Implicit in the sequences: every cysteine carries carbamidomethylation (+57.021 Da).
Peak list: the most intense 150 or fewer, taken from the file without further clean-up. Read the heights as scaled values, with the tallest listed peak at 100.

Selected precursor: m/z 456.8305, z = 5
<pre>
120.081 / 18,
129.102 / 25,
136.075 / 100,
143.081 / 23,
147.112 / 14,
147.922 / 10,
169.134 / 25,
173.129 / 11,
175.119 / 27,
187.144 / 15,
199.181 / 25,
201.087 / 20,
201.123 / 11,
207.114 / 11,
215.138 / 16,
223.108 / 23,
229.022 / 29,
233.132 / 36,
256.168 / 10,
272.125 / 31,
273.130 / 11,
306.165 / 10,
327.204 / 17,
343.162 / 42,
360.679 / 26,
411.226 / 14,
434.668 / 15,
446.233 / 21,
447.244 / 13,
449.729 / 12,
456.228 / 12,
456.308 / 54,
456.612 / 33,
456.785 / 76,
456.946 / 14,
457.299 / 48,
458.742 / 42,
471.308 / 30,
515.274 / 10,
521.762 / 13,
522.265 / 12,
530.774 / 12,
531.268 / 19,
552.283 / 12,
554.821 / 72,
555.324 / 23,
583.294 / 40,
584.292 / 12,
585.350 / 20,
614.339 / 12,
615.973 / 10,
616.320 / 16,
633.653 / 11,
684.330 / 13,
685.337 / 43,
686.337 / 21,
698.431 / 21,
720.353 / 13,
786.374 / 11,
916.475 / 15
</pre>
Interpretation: LSYAGGRPPSYAGSPVHHAAER
Conf.: 90%
Other contenders: n/a
Modified residues: none | Chemical formula: C100H150N32O30 | Mass error: -1.5 ppm | Backbone bonds with an ion: 8 of 21 | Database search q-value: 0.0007 | Organism: Homo sapiens | Stretches of unproven order: L1-S2, Y3-A4, G5-A12, G13-S14, P15-V16, A19-E21
Ion assignments: 136.08 (Y immonium) | 173.13 (a2) | 175.12 (y1) | 201.12 (b2) | 272.13 (int AAE) | 273.13 (int AAE isotope) | 306.17 (y8+++) | 360.68 (y6++) | 446.23 (y4) | 449.73 (y8-H2O++) | 458.74 (y8++) | 521.76 (y10-H2O++) | 522.27 (y10-H2O++ isotope) | 530.77 (y10++) | 583.29 (y5) | 584.29 (y5 isotope) | 615.97 (y18+++) | 720.35 (y6) | 916.48 (y8)

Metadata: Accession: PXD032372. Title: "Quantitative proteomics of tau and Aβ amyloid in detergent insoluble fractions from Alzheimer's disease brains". Species: Homo sapiens. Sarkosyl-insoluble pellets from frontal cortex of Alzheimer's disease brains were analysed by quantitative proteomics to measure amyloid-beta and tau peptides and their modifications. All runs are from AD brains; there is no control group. Sample conditions: material: frontal cortex; clinical group: Alzheimer's disease. The digest was prepared with trypsin. Fragmentation: HCD; instrument: Orbitrap Eclipse.